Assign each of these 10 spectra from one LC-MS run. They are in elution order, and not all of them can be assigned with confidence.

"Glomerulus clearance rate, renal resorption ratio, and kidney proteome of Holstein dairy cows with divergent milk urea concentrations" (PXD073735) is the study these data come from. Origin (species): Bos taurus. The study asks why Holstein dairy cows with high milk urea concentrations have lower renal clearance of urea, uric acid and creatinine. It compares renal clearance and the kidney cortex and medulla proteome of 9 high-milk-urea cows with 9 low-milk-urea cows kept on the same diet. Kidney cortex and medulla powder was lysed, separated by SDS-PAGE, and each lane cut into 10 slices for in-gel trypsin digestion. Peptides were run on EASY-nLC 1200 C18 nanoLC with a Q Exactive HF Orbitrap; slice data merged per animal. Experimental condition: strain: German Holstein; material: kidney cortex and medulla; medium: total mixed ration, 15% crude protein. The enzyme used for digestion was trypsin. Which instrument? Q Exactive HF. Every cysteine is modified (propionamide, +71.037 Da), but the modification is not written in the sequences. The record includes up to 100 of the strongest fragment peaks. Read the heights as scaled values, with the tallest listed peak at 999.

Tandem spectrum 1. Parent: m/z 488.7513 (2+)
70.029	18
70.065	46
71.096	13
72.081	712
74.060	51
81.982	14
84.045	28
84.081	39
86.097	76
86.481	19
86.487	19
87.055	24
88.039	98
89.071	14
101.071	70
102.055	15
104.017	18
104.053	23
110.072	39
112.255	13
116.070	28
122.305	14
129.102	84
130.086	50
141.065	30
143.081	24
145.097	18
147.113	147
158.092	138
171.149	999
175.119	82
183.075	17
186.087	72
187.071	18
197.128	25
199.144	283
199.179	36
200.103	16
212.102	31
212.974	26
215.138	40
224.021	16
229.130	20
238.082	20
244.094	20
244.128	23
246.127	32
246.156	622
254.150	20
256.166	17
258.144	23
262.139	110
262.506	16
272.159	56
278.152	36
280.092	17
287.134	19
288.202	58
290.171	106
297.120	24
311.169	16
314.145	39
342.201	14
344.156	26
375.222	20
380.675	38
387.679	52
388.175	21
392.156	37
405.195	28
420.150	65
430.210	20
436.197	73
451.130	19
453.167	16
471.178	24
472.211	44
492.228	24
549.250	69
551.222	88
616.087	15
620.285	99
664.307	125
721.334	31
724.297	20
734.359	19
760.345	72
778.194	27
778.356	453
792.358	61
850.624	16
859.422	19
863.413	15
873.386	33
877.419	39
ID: VVGTAGSDE(+14.02)K [90%]
Mods: methylation on E9
Calculated mass: 975.4873 Da
Bond coverage: 9 of 9
Taxon: Bos taurus
Stretches of unproven order: none
Explained peaks:
ion	m/z
a2	171.149
immonium V	72.081
y8	778.356
b2	199.144
y1	147.113
y2	290.171
y6	620.285
immonium D	88.039
y1-18	129.102
y8-18	760.345
y5	549.250
y2-18	272.159
immonium T	74.060
y1-17	130.086
y9	877.419
immonium K-17	84.081
y8-18^2+	380.675
y7	721.334
y3	405.195
y4	492.228
int(VGT)	258.144
y3-17	388.175
y9-18^2+	430.210
int(GTAG)	287.134
y9-18	859.422
b3	256.166

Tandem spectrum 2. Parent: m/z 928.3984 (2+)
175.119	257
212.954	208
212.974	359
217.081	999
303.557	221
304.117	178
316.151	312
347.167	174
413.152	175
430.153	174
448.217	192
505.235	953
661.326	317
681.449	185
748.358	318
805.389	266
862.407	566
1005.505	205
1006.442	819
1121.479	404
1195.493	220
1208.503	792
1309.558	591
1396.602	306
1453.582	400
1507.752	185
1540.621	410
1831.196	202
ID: SEVSGSTSDGSGGSGVGTGDR [99%]
Mods: none
Calculated mass: 1854.7828 Da
Bond coverage: 15 of 20
Taxon: Bos taurus
Cleavage: one end was not made by the enzyme
Stretches of unproven order: S1-E2, S4-G5, G10-S11, G15-V16, G19-D20
Explained peaks:
ion	m/z
b2	217.081
y5	505.235
y12	1006.442
y14	1208.503
y15	1309.558
y10	862.407
y18	1540.621
y13	1121.479
y8	748.358
y7	661.326
b3	316.151
y16	1396.602
y9	805.389
y1	175.119
b14	1195.493
y4	448.217
y3	347.167

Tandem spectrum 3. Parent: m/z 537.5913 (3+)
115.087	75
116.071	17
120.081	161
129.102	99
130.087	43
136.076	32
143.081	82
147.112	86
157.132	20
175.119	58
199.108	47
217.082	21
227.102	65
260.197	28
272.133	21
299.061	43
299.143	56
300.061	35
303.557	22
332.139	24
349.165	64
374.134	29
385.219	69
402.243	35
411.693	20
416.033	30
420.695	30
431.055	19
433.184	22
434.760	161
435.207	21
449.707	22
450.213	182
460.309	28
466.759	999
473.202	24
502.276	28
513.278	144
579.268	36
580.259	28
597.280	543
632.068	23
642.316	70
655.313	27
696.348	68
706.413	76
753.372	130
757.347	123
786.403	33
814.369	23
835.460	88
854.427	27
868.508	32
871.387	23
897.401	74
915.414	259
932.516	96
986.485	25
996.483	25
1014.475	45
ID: RDLQEDTGVFTCR [99%]
Mods: only the fixed ones
Calculated mass: 1609.7519 Da
Bond coverage: 11 of 12
Taxon: Bos taurus
Cleavage: one end was not made by the enzyme
Stretches of unproven order: R1-D2
Explained peaks:
ion	m/z
y4	597.280
b8	915.414
y3	450.213
immonium F	120.081
b4	513.278
y6	753.372
b6	757.347
b8-18	897.401
b5	642.316
b3	385.219
y5	696.348
y2	349.165
y1	175.119
y4^2+	299.143
b9	1014.475
y4-18	579.268
b7-18^2+	420.695
y4-17	580.259
y7	854.427
a9	986.485
b9-18	996.483
y2-17	332.139
y3-17	433.184
int(DT)	217.082
b2	272.133

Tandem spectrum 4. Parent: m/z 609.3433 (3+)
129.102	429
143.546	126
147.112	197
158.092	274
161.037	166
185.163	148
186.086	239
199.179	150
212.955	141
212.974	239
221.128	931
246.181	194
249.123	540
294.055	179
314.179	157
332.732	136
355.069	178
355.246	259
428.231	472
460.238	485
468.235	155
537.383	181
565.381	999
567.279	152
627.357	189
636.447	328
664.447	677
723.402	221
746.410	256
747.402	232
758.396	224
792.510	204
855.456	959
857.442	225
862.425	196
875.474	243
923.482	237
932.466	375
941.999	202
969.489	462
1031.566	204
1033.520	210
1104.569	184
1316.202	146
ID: RVVPLVQTGETDANVVK picked at isotope +1 [99%]
Mods: none
Calculated mass: 1824.0105 Da
Bond coverage: 8 of 16
Taxon: Bos taurus
Stretches of unproven order: R1-V3, P4-L5, G9-E10, T11-V15
Explained peaks:
ion	m/z
b5	565.381
b6	664.447
y1-18	129.102
y9	932.466
b3	355.246
y7	746.410
y8-18	857.442
y10	1033.520
b7	792.510
y1	147.112
y2	246.181
y6-18	627.357
y6-18^2+	314.179
b6^2+	332.732

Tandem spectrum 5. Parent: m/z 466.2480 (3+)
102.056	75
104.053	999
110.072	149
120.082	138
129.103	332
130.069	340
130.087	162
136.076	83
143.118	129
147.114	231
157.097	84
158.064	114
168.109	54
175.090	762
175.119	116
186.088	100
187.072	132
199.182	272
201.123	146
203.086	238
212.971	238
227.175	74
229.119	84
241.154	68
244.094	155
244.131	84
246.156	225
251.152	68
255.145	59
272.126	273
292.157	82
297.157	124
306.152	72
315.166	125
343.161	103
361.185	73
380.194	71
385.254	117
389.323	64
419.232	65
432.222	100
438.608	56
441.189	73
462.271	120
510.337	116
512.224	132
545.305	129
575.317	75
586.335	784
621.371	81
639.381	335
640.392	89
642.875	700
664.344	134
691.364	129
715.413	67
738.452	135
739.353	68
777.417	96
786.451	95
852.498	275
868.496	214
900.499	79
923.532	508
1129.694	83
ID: HVGM(+15.99)AVAGLLADAR [70%]
Explained peaks:
ion	m/z
immonium M	104.053
y2	246.156
y9-17	868.496
immonium H	110.072
b5	512.224
y5	545.305
y1	175.119
y4	432.222
y8	786.451
b4	441.189
y3	361.185
b6^2+	306.152
b8	739.353
y7	715.413

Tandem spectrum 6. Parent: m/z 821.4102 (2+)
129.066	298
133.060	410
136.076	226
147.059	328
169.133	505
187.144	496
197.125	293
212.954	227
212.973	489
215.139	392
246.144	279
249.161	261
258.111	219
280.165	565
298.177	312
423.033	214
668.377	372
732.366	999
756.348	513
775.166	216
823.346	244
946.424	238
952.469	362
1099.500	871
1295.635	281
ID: YICPHAPVM(+15.99)PVTLN [90%]
Mods: oxidation on M9
Calculated mass: 1640.8055 Da
Bond coverage: 6 of 13
Cleavage: one end was not made by the enzyme
Stretches of unproven order: Y1-A6, P7-V8, P10-V11
Explained peaks:
ion	m/z
b9	1099.500
int(PVT-18)	280.165
b6	756.348
y1	133.060
b8	952.469
int(PVT)	298.177
b11	1295.635
y2	246.144
a2	249.161
immonium Y	136.076

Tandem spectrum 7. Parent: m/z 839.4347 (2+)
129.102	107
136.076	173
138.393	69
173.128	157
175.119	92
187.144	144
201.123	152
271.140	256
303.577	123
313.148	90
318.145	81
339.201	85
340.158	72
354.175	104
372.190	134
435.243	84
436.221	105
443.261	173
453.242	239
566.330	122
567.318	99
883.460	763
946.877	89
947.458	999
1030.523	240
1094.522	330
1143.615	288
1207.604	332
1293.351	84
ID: SINGVLFPGGSVN(+0.98)LM(+15.99)R [75%]; alternatively SINGVLFP(+15.99)GGSVN(+0.98)LMR [5%]
Too few site-determining ions to place the modification firmly.
Explained peaks under the best match:
ion	m/z
y9	947.458
y9-64	883.460
y11	1207.604
y10	1094.522
y11-64	1143.615
int(NGV)	271.140
y10-64	1030.523
b5-18	453.242
a2	173.128
b2	201.123
b4	372.190
b6-18	566.330
b4-18	354.175
b6-17	567.318
y1	175.119
y3	435.243

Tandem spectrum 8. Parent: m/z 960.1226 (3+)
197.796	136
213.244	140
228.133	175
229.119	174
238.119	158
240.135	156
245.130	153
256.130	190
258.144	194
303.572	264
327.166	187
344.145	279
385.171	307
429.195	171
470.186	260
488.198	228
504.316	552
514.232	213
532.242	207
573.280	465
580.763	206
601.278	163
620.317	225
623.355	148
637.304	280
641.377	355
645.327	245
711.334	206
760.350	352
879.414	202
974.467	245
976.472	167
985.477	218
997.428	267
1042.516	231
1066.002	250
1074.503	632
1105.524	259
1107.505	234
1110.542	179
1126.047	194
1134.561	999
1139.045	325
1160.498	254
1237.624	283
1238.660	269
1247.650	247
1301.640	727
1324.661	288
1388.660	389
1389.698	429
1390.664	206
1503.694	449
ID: LDDSGIGAPSAEFLDSPVMAM(+15.99)DHPFLK picked at isotope +2 [80%]; alternatively LDDSGIGAPSAEFLDSPVM(+15.99)AMDHPFLK picked at isotope +2 [5%]
Too few site-determining ions to place the modification firmly.
Explained peaks under the best match:
ion	m/z
y11	1301.640
y19^2+	1074.503
y4	504.316
y13	1503.694
y12	1388.660
y5	641.377
int(PSAE)	385.171
y12-64	1324.661
b3	344.145
b5-18	470.186
y9	1105.524
y19-17^2+	1066.002
int(PSAEFL)	645.327
y8	974.467
y19-64^2+	1042.516
b5	488.198
int(PSAEF)	532.242
b8-18	711.334
int(SGI)	258.144
int(APS)	256.130
int(APSA)	327.166
int(GIG)	228.133
b2	229.119
b6	601.278
int(APS-18)	238.119
int(SGI-18)	240.135

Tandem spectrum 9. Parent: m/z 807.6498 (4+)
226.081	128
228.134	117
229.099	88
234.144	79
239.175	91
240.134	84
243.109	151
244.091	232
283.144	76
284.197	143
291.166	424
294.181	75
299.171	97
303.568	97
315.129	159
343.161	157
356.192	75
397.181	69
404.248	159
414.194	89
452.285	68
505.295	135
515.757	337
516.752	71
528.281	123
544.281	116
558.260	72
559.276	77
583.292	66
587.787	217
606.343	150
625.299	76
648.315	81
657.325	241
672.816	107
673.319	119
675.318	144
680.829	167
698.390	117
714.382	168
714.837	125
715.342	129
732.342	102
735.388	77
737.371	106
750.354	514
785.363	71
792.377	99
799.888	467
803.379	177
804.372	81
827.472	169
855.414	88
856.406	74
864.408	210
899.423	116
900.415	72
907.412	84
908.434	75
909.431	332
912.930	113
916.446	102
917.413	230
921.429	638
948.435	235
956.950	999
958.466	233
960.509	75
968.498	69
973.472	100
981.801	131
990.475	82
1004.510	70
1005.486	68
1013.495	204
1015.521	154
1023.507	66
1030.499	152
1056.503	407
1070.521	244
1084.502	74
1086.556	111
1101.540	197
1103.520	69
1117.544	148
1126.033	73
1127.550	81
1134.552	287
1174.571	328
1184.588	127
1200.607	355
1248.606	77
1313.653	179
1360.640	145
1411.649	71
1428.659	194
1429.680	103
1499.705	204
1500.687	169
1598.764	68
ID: LGIPM(+15.99)SVLMGANIANEVADEKFCETTIGSK picked at isotope +2 [95%]
Mods: oxidation on M5
Calculated mass: 3224.5767 Da
Bond coverage: 24 of 29
Taxon: Bos taurus
Stretches of unproven order: L1-I3, P4-M5, S6-V7, S29-K30
Explained peaks:
ion	m/z
y17^2+	956.950
y16^2+	921.429
y13^2+	750.354
y14^2+	799.888
y3	291.166
y9	1056.503
b12	1200.607
y8	909.431
y21^2+	1134.552
y19^2+	1070.521
y11^2+	657.325
y17-17^2+	948.435
int(NE)	244.091
y15^2+	864.408
y13	1499.705
y18^2+	1013.495
y12	1428.659
y11	1313.653
b8	827.472
b7	714.382
int(ANE)	315.129
y4	404.248
int(NEV)	343.161
b10	1015.521
int(GAN)	243.109
y6	606.343
int(PM(+15.99)SVLM)	675.318
b3	284.197
y5	505.295
y12^2+ isotope	715.342
int(NE-18)	226.081
y10	1184.588
y12^2+	714.837
b5	528.281
int(NI)	228.134
int(PM(+15.99)SVL)	544.281
y16-17^2+	912.930
b11	1086.556
int(ANI)	299.171
int(ANEV)	414.194
y15-18^2+	855.414
y11-18^2+	648.315
y2	234.144
y7	735.388
int(GANI)	356.192
y21-17^2+	1126.033
b26^2+	1411.649
y14	1598.764

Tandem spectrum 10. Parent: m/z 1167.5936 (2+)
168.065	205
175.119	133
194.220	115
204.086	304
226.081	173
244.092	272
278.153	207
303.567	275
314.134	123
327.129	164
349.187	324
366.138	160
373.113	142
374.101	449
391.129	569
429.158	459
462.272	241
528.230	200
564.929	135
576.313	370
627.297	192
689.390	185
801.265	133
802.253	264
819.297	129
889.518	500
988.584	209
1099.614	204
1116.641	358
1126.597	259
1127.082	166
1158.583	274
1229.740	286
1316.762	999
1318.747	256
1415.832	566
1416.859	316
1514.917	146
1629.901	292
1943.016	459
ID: QDM(+15.99)PSEDVVSLQVSLINLAMK picked at isotope +1 [99%]
Mods: oxidation on M3
Calculated mass: 2332.1654 Da
Bond coverage: 15 of 20
Taxon: Bos taurus
Stretches of unproven order: Q1-D2, P4-E6, S14-L15, M20-K21
Explained peaks:
ion	m/z
y12	1316.762
b3	391.129
y13	1415.832
y8	889.518
y18	1943.016
int(PSED)	429.158
b3-17	374.101
y5	576.313
y10	1116.641
y3	349.187
y15	1629.901
y11	1229.740
p-17^2+	1158.583
b2	244.092
b7-17	802.253
y4	462.272
y9	988.584
y2	278.153
y10-17	1099.614
int(PSEDV)	528.230
int(PSEDVV)	627.297
y6	689.390
b2-18	226.081
b3-64	327.129
y14	1514.917
b3-18	373.113
b7-18	801.265
b7	819.297
int(PSE)	314.134